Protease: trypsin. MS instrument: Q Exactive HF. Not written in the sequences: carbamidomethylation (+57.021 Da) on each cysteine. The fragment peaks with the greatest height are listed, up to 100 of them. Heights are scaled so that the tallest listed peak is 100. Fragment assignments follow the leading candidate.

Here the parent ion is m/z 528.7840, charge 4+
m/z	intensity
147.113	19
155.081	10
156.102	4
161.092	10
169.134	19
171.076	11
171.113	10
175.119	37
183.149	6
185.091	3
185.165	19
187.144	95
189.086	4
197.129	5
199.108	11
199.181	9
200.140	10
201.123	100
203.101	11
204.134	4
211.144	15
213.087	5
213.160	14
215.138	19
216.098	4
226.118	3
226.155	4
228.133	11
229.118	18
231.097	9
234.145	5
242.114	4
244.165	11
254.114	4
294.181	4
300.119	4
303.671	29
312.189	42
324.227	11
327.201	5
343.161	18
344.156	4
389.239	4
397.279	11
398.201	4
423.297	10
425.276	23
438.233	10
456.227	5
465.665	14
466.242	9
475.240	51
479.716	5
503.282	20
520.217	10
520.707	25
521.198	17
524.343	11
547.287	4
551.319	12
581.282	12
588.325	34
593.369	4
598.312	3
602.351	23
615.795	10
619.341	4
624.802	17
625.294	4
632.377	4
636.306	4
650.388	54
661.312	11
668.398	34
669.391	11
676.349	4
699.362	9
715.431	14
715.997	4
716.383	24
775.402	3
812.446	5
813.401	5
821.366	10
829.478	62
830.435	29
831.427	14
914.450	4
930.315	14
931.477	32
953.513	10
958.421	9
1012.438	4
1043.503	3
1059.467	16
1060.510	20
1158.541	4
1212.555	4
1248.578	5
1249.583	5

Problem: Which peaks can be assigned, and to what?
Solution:
171.113 → a(2)
175.119 → y(1)
199.108 → b(2)
242.114 → int(SGP)
294.181 → b(3)-H2O
312.189 → b(3)
324.227 → int(PLI)
344.156 → int(TNQ)
397.279 → a(4)
423.297 → int(PLIV)
425.276 → b(4)
466.242 → y(7) 2+
475.240 → y(3)
524.343 → b(5)
581.282 → y(9) 2+
588.325 → y(4)
593.369 → b(6)-H2O
615.795 → y(10)-H2O 2+
624.802 → y(10) 2+
650.388 → b(7)-H2O
668.398 → b(7)
699.362 → y(5)-NH3
716.383 → y(5)
813.401 → y(6)-NH3
830.435 → y(6)
914.450 → y(7)-NH3
931.477 → y(7)
1043.503 → y(8)-NH3
1060.510 → y(8)
1248.578 → y(10)
1249.583 → y(10) isotope

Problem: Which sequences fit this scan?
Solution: TPLIVSGPVSTETNQLYHR (secure, 99%)
Likely co-fragmented peptide: DINLVNLEK/2 at m/z 529.30, with y(1) 147.113, b(2) 229.118, b(3) 343.161, y(3) 389.239, y(4) 503.282, y(5) 602.351, y(6) 715.431, y(7) 829.478